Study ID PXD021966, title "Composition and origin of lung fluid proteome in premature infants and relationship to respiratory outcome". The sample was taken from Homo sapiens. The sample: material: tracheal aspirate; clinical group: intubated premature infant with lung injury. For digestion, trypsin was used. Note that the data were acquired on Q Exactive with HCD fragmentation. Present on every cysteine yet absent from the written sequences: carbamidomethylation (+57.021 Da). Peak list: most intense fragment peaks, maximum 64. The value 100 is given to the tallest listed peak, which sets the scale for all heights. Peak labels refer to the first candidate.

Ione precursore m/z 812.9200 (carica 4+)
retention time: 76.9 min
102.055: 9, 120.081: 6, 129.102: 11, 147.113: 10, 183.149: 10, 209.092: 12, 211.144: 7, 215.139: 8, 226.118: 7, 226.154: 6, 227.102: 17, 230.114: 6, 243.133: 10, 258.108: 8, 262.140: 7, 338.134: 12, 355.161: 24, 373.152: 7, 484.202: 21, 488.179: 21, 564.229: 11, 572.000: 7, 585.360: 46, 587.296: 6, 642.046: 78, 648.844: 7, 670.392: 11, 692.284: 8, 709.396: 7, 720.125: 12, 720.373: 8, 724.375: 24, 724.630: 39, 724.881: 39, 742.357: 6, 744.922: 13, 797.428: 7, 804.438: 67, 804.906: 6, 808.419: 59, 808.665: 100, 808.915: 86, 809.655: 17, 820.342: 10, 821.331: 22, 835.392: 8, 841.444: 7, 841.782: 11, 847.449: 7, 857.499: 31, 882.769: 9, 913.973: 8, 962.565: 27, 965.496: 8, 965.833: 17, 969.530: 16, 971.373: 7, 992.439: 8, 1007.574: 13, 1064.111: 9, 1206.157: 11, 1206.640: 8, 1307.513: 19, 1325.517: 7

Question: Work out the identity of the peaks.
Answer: 147.11 is y1; 262.14 is y2; 585.36 is y5; 797.43 is y7; 1007.57 is y9; 744.92 is y13++; 857.50 is y15++; 572.00 is y15+++; 962.57 is y17++; 642.05 is y17+++; 709.40 is y19+++; 1206.16 is y22++; 804.44 is y22+++; 847.45 is y23+++; 965.50 is y26+++; 724.38 is y26++++; 226.12 is b2; 355.16 is b3; 992.44 is b9; 1325.52 is b12; 129.10 is y1-H2O; 209.09 is b2-NH3; 338.13 is b3-NH3; 564.23 is b5-NH3; 692.28 is b6-NH3; 820.34 is b7-H2O; 821.33 is b7-NH3; 1307.51 is b12-H2O; 808.42 is parent-H2O++++; 808.67 is parent-NH3++++; 183.15 is int(PL-CO); 211.14 is int(PL); 226.15 is int(PK); 227.10 is int(PE); 230.11 is int(EQ-CO); 258.11 is int(EQ); 373.15 is int(PGMS); 484.20 is int(EPEQ); 488.18 is int(PGMSD); 102.06 is immonium E; 724.63 is y26++++ iso1; 724.88 is y26++++ iso2; 808.92 is parent-NH3++++ iso1; 965.83 is y26+++ iso1

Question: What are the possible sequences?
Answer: QPEPEQEPGMSDPLPKPLRDPLPDPLLDK
Estimated confidence: 0.99